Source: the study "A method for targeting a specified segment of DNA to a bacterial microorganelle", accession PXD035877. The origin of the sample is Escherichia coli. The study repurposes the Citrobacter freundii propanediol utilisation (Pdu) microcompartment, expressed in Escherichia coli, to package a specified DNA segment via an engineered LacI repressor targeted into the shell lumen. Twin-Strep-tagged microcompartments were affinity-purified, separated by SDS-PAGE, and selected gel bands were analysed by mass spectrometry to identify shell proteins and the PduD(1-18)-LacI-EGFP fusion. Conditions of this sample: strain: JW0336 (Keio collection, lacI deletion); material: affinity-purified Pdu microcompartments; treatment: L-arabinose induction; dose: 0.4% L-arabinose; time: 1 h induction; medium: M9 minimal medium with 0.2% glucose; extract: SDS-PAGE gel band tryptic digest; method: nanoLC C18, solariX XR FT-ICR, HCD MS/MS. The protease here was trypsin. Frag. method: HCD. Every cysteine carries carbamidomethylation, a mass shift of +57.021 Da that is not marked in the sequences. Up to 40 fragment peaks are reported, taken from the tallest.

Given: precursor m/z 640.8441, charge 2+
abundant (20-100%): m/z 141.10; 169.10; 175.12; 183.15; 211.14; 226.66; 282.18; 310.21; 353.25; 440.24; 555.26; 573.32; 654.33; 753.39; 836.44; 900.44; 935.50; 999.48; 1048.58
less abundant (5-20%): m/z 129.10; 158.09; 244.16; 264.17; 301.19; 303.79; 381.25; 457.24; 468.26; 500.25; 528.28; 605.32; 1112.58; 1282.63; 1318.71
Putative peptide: APLVM[+15.9949]VVDHQR, probability 0.99
Elemental formula: C55H93N17O16S | Error: +2.3 ppm | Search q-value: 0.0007
Marked peaks:
175.12,y1
440.24,y3
555.26,y4
654.33,y5
753.39,y6
900.44,y7
999.48,y8
500.25,y8²⁺
1112.58,y9
605.32,y10²⁺
169.10,b2
282.18,b3
381.25,b4
528.28,b5
158.09,y1-NH3
836.44,y7-CH4SO
935.50,y8-CH4SO
468.26,y8-CH4SO²⁺
1048.58,y9-CH4SO
573.32,y10-CH4SO²⁺
264.17,b3-H2O
141.10,a2
353.25,a4
183.15,int PL-CO
211.14,int PL
310.21,int PLV
457.24,int PLVM[+15.9949]